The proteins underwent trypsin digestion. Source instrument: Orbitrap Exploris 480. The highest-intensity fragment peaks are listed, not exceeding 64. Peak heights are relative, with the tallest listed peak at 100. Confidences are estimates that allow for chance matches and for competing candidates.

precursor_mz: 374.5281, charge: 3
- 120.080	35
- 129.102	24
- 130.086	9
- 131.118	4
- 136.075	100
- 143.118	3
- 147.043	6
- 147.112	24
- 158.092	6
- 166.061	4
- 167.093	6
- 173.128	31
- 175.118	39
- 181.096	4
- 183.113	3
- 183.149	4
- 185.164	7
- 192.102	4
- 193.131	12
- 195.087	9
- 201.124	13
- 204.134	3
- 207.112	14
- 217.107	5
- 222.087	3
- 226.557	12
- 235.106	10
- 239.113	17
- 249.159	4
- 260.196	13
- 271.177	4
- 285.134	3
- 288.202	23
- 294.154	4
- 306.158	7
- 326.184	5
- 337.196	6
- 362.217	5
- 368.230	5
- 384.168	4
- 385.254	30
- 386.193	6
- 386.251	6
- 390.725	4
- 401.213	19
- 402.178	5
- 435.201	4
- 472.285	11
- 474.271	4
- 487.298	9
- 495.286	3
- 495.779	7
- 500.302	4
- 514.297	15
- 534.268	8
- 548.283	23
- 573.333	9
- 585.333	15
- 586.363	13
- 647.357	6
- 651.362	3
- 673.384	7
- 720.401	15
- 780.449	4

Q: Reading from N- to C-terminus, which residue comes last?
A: Arginine [R].

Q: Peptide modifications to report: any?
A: The answer is no.

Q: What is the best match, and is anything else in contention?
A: YTHFTSPIR (prob. 99%)

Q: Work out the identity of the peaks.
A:
ion	m/z
imm. F	120.08
imm. Y	136.08
y1-NH3	158.09
y1	175.12
y3++	193.13
TH internal	239.11
y2-NH3	271.18
HF internal	285.13
y2	288.20
y3-NH3	368.23
b3-H2O	384.17
y3	385.25
b3	402.18
y4	472.29
y5	573.33
y6	720.40

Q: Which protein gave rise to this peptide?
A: Ribonuclease R (rnr, H9UB40), residues 545 to 553.